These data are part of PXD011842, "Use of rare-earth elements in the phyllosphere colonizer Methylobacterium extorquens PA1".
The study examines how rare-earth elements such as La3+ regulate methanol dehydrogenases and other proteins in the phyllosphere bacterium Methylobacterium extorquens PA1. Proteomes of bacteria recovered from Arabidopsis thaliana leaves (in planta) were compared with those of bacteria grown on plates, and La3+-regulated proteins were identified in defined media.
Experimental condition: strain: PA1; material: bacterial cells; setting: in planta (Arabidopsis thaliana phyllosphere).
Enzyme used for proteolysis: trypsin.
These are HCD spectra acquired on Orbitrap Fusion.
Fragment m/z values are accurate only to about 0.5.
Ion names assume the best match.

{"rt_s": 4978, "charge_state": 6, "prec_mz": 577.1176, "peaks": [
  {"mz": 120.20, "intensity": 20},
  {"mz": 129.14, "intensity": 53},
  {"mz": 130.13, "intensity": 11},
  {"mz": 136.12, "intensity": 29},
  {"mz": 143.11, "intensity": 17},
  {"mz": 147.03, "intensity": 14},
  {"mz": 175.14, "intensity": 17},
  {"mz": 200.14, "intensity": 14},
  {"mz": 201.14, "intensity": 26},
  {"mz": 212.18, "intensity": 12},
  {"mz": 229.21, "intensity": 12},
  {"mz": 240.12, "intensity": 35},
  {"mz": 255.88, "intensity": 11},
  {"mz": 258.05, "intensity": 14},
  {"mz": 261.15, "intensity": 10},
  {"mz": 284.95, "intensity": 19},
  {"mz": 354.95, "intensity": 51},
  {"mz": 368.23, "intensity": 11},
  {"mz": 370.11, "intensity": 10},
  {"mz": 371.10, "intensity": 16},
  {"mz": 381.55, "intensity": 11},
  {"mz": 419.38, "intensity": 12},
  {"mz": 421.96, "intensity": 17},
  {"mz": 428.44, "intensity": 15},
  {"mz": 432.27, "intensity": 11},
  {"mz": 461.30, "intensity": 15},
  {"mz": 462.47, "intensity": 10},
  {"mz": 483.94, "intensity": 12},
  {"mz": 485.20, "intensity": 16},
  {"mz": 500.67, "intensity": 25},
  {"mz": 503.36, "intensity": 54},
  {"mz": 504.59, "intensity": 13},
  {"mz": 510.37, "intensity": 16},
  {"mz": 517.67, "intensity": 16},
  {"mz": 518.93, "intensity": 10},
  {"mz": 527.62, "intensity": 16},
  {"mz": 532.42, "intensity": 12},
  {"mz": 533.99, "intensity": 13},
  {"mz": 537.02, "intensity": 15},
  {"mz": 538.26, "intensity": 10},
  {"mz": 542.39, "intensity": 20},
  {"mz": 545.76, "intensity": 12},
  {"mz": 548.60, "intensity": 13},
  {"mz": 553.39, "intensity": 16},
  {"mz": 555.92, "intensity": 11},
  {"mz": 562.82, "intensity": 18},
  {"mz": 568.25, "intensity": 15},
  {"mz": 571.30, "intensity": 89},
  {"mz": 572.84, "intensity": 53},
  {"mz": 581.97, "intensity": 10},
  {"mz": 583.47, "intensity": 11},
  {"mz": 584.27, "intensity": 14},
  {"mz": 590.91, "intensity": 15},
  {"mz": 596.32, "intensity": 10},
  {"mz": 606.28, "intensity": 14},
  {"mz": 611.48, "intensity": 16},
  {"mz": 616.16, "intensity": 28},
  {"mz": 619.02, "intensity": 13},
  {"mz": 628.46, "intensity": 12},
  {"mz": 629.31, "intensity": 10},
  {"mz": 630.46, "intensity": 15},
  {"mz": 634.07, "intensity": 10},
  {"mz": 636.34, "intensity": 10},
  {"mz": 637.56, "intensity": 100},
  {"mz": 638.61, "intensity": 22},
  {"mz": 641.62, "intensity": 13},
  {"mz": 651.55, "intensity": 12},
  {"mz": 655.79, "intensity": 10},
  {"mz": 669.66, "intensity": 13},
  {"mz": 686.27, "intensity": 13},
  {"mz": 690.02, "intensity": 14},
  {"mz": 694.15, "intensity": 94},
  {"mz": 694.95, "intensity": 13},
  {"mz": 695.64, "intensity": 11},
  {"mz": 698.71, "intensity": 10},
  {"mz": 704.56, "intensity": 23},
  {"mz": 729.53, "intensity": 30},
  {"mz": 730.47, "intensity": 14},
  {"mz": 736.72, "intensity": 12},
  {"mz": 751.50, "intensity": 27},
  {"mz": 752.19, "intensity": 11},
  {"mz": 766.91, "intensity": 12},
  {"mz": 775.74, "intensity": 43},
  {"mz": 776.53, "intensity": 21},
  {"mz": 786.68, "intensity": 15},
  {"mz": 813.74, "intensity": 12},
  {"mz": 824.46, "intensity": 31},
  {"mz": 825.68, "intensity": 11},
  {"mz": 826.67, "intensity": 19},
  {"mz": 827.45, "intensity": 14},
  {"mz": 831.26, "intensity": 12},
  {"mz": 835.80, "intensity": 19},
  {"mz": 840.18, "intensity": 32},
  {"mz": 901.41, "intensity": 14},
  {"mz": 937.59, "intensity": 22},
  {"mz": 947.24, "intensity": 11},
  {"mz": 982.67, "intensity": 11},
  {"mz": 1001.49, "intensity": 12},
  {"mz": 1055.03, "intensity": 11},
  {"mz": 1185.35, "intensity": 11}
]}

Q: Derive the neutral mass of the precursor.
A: The expression (m/z − 1.00728) × 6 evaluates to 3456.662 Da.

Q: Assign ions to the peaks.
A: imm. Y = 136.12; y1 = 175.14; b2-H2O = 240.12; b2 = 258.05; b3 = 354.95; y4 = 510.37; y9²⁺ = 572.84; b11²⁺ = 611.48; y10²⁺ = 637.56; y11²⁺ = 694.15; y12²⁺ = 775.74; y13²⁺ or b8 = 840.18; y17²⁺ = 1055.03

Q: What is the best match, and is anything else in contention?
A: EQPGTDIVLHMKEDADEYLESYRLDHVVR
Confidence in the match: 99%